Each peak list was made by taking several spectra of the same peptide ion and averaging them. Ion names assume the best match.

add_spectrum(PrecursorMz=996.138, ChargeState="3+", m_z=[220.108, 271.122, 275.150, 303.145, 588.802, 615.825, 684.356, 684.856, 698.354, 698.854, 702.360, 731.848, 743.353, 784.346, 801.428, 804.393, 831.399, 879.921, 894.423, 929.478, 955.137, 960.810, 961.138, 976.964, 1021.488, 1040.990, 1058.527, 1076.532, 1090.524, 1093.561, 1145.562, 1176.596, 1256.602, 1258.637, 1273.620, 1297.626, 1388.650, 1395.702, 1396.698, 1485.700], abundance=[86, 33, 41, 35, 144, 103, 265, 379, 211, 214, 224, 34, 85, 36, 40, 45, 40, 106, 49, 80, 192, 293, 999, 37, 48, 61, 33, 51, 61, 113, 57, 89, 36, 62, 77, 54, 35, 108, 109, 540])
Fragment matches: 702.360 [y6] | 801.428 [y7] | 929.478 [y8] | 1058.527 [y9] | 1145.562 [y10] | 1273.620 [y11] | 1388.650 [y12] | 1485.700 [y13] | 743.353 [y13 2+] | 684.356 [y6-H2O] | 1256.602 [y11-NH3]
Best match: [Acetyl]-M[Oxidation]RHYEIVFMVHPDQSEQVPGMIER
How sure: 0.65
Not ruled out: [Acetyl]-MRHYEIVFM[Oxidation]VHPDQSEQVPGMIER, probability 0.20
Protein: Small ribosomal subunit protein bS6 (rpsF, P02358); Residues: 1-24; Species: Escherichia coli

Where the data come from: The origin of the sample is Escherichia coli. Tandem mass spectra were obtained by HCD.